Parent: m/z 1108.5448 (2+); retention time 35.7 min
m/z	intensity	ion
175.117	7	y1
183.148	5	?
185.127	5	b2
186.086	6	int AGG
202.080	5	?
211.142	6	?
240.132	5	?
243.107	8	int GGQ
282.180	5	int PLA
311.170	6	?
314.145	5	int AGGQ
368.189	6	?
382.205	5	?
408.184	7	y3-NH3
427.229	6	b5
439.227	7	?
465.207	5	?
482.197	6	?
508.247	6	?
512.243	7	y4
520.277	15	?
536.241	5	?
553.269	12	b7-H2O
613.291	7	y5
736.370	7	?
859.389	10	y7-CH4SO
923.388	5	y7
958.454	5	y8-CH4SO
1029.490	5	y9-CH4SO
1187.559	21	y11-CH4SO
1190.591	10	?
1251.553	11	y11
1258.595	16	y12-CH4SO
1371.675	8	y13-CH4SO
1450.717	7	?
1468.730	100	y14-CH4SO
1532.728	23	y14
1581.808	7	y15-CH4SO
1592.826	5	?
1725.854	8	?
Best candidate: LAGGQGSLPLAGTAVYM(ox)TSYSR (highly likely)
Error: -8.7 ppm; Matched intensity: 71%; Bonds covered: 8 of 21; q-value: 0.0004; Organism: Flavobacterium johnsoniae

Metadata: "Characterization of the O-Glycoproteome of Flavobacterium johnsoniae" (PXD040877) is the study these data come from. The sample originates from Flavobacterium johnsoniae UW101. Sample conditions: strain: UW101; material: soluble fraction; extract: SDS-PAGE gel bands, trypsin digest. Digestion enzyme: trypsin. Tandem mass spectra were obtained on Orbitrap Fusion Lumos.